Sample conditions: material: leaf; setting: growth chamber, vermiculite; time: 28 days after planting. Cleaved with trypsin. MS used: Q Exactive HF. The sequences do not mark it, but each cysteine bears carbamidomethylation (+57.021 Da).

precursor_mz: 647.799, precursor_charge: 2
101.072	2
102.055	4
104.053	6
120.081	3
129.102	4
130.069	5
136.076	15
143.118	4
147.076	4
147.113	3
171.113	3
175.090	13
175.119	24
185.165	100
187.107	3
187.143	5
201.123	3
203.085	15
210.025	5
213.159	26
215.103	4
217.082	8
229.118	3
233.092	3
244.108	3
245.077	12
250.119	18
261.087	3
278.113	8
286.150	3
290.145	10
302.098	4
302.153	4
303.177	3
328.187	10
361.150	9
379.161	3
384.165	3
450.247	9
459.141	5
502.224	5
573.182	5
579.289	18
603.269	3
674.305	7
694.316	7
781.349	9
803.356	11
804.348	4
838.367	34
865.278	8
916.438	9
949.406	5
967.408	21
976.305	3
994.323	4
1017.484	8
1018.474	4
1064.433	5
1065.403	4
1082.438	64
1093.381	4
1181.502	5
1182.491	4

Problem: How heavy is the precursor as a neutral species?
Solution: Neutral mass = 2 × (m/z − 1.00728) = 1293.583 Da.

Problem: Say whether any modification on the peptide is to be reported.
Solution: Modifications to report: none.

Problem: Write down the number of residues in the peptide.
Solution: It contains 11 residues.

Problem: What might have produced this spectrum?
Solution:
* LVDEGSDEFQR [0.99]

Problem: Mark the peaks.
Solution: 101.072 (Imm-Q); 102.055 (Imm-E); 120.081 (Imm-F); 175.119 (y1); 185.165 (a2); 187.107 (internal-VD-CO); 213.159 (b2); 215.103 (internal-VD); 217.082 (internal-DE-CO); 245.077 (internal-DE); 286.150 (y2-NH3); 302.098 (internal-DEG); 303.177 (y2); 328.187 (b3); 450.247 (y3); 579.289 (y4); 694.316 (y5); 781.349 (y6); 838.367 (y7); 949.406 (y8-H2O); 967.408 (y8); 1064.433 (y9-H2O); 1065.403 (y9-NH3); 1082.438 (y9); 1181.502 (y10)

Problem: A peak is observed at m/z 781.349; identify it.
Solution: At m/z 781.349: y6, corresponding to the last 6 residues (SDEFQR), charge 1+.

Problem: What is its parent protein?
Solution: Annexin (LOC100784424, A0A0R0GZF0), residues 218 to 228 (shared; other genes: 2).